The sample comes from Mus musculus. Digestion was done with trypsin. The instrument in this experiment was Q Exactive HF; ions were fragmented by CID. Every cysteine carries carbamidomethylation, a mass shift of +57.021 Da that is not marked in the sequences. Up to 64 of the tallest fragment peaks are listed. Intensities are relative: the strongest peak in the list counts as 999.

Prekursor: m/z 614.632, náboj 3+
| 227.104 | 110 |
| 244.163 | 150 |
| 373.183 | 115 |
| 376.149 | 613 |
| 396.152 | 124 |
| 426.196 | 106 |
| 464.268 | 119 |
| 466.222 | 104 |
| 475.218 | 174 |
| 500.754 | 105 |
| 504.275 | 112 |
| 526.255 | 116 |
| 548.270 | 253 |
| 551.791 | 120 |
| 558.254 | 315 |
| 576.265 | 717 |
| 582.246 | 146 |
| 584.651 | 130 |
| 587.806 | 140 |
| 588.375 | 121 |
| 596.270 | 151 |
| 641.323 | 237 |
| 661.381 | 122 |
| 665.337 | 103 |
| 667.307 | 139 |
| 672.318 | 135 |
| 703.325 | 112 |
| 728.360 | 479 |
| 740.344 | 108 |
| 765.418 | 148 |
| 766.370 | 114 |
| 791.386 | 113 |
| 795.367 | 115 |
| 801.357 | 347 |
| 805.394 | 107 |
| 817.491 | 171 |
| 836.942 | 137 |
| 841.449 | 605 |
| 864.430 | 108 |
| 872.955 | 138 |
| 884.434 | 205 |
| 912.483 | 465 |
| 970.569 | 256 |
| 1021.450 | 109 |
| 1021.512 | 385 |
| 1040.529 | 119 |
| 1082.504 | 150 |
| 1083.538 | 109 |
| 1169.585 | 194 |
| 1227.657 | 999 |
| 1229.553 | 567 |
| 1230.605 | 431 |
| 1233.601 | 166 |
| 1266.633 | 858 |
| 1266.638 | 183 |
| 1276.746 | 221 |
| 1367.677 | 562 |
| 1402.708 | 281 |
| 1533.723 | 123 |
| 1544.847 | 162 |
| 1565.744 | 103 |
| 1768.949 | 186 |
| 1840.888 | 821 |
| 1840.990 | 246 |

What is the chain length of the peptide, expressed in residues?
A total of 16 residues.

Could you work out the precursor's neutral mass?
1840.874 Da, calculated as (m/z − 1.00728) × 3.

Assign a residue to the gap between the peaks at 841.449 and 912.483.
Between the peaks lies a gap of 71.034, matching alanine (A), for which the residue mass is 71.037.

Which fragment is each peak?
ion	m/z
y4+	504.275
y5+	641.323
y6+	728.360
y7+	841.449
y8+	912.483
y9+	1040.529
y10+	1169.585
y11+	1266.633
y12+	1367.677
y14++	791.386
b3+	376.149
b4+	475.218
b5+	576.265
b5-H2O+	558.254
a5+	548.270
internal HEE	396.152
internal PEQA	426.196

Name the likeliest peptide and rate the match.
PYDVTPEQALSHEEVK [99%]

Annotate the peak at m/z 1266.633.
m/z 1266.633 is identified as y11+, representing the last 11 residues (PEQALSHEEVK), charge 1+.

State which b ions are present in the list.
b3, b4 and b5.